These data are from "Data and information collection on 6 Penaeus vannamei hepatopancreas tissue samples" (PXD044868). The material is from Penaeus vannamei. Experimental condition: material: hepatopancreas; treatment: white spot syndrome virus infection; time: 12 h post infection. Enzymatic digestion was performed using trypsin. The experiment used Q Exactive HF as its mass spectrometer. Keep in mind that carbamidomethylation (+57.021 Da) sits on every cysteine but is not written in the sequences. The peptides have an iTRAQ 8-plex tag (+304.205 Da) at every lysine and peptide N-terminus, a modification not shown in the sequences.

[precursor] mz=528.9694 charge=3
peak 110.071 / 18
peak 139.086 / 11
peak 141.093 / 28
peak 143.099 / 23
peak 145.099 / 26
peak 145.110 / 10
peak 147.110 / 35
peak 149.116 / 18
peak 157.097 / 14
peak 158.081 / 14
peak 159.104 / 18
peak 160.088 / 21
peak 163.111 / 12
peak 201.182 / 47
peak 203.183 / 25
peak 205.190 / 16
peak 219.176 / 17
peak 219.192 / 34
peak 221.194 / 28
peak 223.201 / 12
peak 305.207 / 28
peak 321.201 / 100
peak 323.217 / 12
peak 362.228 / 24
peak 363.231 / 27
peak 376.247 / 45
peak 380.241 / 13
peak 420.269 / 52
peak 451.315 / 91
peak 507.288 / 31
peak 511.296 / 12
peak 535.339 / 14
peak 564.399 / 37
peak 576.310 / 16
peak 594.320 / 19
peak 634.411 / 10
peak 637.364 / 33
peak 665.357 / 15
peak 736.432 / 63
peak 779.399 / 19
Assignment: AMSANNQLK (prob. 99%)
PTMs: only the fixed ones; Chemical formula: C53[13C]14H117N19[15N]2O20S; Calculated mass: 1583.8915 Da; Error: -3.2 ppm; Share of listed intensity explained: 28%; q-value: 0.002; Source protein: Putative myosin heavy chain, non-muscle-like (C7M84_023302, A0A3R7MQU7); Residues: 832-840; Observed mass: 1583.886 Da
Matched peaks: b1 (376.25), y1 (451.32), b2 (507.29), y2 (564.40), b3-H2O (576.31), b3 (594.32), a4 (637.36), b4 (665.36), b5 (779.40)